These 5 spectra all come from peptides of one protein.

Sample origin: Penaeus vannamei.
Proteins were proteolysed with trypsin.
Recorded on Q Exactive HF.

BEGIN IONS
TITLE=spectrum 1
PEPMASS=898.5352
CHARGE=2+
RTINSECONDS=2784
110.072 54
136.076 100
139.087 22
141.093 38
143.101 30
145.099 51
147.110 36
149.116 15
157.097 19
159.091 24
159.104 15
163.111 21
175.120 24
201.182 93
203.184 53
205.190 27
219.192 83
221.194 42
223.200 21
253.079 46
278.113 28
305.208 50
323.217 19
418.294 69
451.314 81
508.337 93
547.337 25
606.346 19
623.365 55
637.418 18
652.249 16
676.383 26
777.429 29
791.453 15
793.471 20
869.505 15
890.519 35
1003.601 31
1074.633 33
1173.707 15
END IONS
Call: (+304.21)-IEETILAVN(+0.98)GK(+304.21)
Match probability: 0.99
Labelled peaks: 418.294 = b1, 451.314 = y1, 508.337 = y2, 547.337 = b2, 606.346 = y3-NH3, 623.365 = y3, 676.383 = b3, 777.429 = b4, 793.471 = y5, 890.519 = b5, 1003.601 = b6, 1074.633 = b7, 1173.707 = b8

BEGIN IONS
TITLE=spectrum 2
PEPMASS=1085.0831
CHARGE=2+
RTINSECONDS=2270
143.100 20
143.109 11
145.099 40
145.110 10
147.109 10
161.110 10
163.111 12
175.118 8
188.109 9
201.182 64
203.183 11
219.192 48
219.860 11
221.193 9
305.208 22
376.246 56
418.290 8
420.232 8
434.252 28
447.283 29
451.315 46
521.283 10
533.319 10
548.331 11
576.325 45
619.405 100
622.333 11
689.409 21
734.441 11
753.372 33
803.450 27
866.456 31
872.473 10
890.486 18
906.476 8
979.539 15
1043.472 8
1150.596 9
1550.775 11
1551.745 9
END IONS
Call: (+304.21)-AAELNSPYLGDDPAK(+304.21)
Match probability: 0.99
Labelled peaks: 305.208 = whole tag, 376.246 = b1, 447.283 = b2, 451.315 = y1, 548.331 = a3, 576.325 = b3, 619.405 = y3, 689.409 = b4, 803.450 = b5, 872.473 = b6-H2O, 890.486 = b6, 906.476 = y6, 1150.596 = b8

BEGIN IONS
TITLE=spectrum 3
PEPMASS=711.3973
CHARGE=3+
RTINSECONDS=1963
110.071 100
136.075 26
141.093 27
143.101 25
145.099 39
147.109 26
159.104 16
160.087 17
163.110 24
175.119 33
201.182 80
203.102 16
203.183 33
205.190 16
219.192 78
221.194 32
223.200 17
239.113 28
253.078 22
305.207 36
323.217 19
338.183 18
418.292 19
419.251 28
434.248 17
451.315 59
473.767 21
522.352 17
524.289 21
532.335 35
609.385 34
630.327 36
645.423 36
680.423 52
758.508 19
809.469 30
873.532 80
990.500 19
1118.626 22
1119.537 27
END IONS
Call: (+304.21)-NLIIDPDTHEASAK(+304.21)
Match probability: 0.99
Labelled peaks: 110.071 = immonium H, 239.113 = internal TH, 419.251 = b1, 451.315 = y1, 473.767 = y6++, 522.352 = y2, 524.289 = y7++, 532.335 = b2, 609.385 = y3, 630.327 = y9++, 645.423 = b3, 680.423 = y4, 758.508 = b4, 809.469 = y5, 873.532 = b5

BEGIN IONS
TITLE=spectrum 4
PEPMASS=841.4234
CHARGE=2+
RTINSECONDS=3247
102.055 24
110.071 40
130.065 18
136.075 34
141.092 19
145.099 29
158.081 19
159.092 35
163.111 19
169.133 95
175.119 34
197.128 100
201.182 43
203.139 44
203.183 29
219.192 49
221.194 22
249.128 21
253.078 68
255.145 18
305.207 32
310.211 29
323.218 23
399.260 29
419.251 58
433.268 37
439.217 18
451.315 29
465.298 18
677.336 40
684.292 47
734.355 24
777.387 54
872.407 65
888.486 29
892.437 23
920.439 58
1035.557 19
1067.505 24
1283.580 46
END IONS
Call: (+304.21)-QEDGWFSEPVLA
Match probability: 0.99
Labelled peaks: 102.055 = immonium E, 159.092 = immonium W, 203.139 = y2, 310.211 = internal PVL, 399.260 = y4, 433.268 = b1, 677.336 = b3, 734.355 = b4, 892.437 = a5, 920.439 = b5, 1067.505 = b6, 1283.580 = b8

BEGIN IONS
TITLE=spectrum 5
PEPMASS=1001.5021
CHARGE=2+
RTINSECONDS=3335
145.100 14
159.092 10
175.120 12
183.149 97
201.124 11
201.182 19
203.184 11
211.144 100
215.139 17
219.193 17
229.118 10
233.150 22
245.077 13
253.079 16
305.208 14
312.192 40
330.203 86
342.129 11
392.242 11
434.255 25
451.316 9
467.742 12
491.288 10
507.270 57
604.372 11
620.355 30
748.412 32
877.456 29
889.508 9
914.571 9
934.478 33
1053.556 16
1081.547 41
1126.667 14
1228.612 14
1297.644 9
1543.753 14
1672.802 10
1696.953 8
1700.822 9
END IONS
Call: (+304.21)-SDIQEGFFSLDEPLT
Match probability: 0.99
Labelled peaks: 183.149 = internal PL-CO, 201.124 = internal SL, 211.144 = internal PL, 215.139 = y2-H2O, 229.118 = internal DI, 233.150 = y2, 245.077 = internal DE, 312.192 = y3-H2O, 330.203 = y3, 342.129 = internal DEP, 392.242 = b1, 507.270 = b2, 620.355 = b3, 748.412 = b4, 877.456 = b5, 934.478 = b6, 1053.556 = a7, 1081.547 = b7, 1228.612 = b8, 1297.644 = b9-H2O, 1543.753 = b11, 1672.802 = b12

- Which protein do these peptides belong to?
  Beta-1,3-glucan-binding protein (C7M84_006714, A0A3R7PKG4).